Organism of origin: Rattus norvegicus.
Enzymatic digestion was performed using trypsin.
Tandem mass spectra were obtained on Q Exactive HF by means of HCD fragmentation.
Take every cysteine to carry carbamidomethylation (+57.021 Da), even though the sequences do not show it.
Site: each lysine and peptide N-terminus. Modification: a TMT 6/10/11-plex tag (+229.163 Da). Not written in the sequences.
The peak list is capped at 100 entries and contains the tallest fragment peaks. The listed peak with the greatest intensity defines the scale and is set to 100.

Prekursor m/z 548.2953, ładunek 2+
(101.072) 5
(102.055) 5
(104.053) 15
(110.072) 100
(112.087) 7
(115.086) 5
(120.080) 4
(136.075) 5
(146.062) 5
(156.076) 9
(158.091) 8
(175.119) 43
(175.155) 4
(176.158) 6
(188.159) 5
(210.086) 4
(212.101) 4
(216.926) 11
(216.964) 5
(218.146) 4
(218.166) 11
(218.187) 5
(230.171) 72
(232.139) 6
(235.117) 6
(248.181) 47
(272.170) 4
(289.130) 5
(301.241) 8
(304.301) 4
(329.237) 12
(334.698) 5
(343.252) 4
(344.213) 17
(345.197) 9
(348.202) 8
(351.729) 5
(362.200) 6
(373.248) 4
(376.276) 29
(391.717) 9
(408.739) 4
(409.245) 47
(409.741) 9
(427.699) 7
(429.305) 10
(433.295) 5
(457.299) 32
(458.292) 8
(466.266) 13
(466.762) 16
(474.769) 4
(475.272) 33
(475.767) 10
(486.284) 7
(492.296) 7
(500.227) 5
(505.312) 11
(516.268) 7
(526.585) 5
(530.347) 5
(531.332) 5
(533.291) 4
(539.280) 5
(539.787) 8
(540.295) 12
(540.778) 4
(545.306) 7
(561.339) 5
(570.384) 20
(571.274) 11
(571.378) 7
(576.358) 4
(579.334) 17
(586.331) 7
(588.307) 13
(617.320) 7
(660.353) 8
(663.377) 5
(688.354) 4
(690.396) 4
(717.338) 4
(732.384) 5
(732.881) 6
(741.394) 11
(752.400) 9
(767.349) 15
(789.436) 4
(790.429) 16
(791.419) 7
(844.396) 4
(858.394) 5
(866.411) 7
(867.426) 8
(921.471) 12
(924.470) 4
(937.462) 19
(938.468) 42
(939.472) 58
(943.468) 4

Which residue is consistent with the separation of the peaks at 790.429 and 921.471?
Observed 131.042, residue mass 131.040, matched to methionine (M).

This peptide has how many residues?
7 residues in total.

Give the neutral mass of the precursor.
That works out to 1094.576 Da: (m/z − 1.00728) × 2.

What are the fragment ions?
175.119: y1
767.349: y6
329.237: b1
579.334: b3
790.429: b5
921.471: b6
158.091: y1-NH3
289.130: y2-NH3
500.227: y4-NH3
301.241: a1
104.053: Imm-M
112.087: Imm-R-NH3
136.075: Imm-Y
230.171: cleaved tag

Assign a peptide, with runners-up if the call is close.
VYSPNMR
Posterior probability: 95%